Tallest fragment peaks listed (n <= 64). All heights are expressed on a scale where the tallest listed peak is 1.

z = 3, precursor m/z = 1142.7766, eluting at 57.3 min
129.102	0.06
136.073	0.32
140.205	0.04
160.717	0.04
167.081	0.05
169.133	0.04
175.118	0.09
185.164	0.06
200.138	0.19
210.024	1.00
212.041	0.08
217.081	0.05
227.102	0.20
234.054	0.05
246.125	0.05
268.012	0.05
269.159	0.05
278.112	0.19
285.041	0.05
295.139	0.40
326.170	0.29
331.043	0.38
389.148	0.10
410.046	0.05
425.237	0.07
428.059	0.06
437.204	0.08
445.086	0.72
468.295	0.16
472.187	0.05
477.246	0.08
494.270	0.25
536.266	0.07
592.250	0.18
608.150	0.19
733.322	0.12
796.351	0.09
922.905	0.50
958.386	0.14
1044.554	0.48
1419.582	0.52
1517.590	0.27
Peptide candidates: no confident match

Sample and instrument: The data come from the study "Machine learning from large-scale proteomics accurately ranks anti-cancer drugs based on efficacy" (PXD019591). The material is from Homo sapiens. Experimental condition: material: cancer cell line. Proteolytic enzyme: trypsin. These spectra were measured on Q Exactive Plus.